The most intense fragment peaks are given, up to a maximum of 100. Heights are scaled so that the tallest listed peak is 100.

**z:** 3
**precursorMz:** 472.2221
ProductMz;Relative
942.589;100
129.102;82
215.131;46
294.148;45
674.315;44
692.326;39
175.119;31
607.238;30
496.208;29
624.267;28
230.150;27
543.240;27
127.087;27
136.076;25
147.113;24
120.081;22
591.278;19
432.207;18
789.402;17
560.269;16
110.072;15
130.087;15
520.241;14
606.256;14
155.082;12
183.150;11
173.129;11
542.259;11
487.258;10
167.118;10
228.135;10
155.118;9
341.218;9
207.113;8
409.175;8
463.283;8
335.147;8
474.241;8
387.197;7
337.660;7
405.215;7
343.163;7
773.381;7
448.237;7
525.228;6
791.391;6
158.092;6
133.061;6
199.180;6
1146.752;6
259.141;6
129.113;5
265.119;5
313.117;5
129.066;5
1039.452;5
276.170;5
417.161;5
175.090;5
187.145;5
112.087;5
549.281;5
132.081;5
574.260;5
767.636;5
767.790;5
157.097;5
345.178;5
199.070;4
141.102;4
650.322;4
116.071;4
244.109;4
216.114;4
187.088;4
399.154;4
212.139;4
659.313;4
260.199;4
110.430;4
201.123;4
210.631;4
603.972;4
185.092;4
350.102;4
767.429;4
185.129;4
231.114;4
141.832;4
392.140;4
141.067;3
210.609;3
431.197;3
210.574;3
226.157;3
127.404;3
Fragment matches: 147.113 [y1 +K] | 294.148 [y2 +M(+15.99)] | 409.175 [y3 +D] | 496.208 [y4 +S] | 624.267 [y5 +Q] | 276.170 [b2 +KF] | 405.215 [b3 +E] | 520.241 [b4 +D] | 591.278 [b5 +A] | 692.326 [b6 +T] | 791.391 [b7 +V] | 129.102 [y1-H2O] | 130.087 [y1-NH3] | 230.150 [y2-CH4SO] | 345.178 [y3-CH4SO] | 432.207 [y4-CH4SO] | 560.269 [y5-CH4SO] | 606.256 [y5-H2O] | 607.238 [y5-NH3] | 259.141 [b2-NH3] | 674.315 [b6-H2O] | 337.660 [b6-H2O^2] | 773.381 [b7-H2O] | 350.102 [int. SDM(+15.99)] | 417.161 [int. EDAT] | 120.081 [imm. F]
Suggested sequence: KFEDATVQSDM(+15.99)K [near certain, 99%]
PTMs: oxidation on M11
Chemical formula: C59H95N15O23S
Theoretical neutral mass: 1413.6446 Da
Error: -0.1 ppm
Share of listed intensity explained: 45%
Backbone bonds with an ion: 10 of 11
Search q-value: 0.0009
Precursor neutral mass: 1413.644 Da
Order taken from the database: K1-F2

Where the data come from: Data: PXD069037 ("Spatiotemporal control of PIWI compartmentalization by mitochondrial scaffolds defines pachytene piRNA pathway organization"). The sample under study is from Mus musculus. The proteins had been digested by trypsin. The spectra were recorded on Q Exactive. Peaks come from MaxQuant's processed lists, in which most multiply charged fragments are given as 1+.